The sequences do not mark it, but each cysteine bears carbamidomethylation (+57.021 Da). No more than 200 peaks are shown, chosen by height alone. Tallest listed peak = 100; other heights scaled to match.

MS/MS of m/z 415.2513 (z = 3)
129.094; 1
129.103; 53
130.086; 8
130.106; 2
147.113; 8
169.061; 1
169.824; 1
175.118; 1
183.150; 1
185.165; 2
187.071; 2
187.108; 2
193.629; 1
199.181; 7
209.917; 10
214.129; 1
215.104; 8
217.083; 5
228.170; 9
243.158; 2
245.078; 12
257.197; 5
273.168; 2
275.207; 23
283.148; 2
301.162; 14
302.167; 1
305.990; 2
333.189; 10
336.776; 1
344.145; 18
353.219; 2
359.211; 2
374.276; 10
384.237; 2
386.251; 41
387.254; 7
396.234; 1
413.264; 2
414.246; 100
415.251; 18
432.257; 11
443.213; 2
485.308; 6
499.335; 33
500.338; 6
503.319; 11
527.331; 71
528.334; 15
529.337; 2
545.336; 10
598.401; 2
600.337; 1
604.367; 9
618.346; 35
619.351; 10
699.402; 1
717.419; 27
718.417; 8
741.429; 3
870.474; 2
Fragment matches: y1+ 147.113, y2+ 275.207, y3+ 374.276, y4+ 503.319, y5+ 618.346, y6+ 717.419, y6++ 359.211, b2+ 214.129, b3+ 301.162, b5+ 527.331, b7+ 741.429, b8+ 870.474, y1-H2O+ 129.103, y1-NH3+ 130.086, y2-H2O+ 257.197, y4-H2O+ 485.308, y4-H2O++ 243.158, y5-H2O+ 600.337, y6-H2O+ 699.402, b3-H2O+ 283.148, b4-H2O+ 396.234, a3+ 273.168, a5+ 499.335, precursor+++ 415.251, VD-CO internal 187.108, VD internal 215.104, DE-CO internal 217.083, VK internal 228.170, DE internal 245.078, VDE internal 344.145, VDEV internal 443.213, y1-H2O+ M+1 130.106, b3+ M+1 302.167, a5+ M+1 500.338, b5+ M+1 528.334, b5+ M+2 529.337, y5+ M+1 619.351, y6+ M+1 718.417
Top candidate: RGSLIVDEVKK (0.99)
Modified residues: none

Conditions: The sample analysed here came from Clostridioides difficile 630. Sample conditions: strain: 630; material: spores; extract: total spore proteins, urea 8 M. Proteins were cut into peptides with trypsin. Measured on Q Exactive HF (HCD).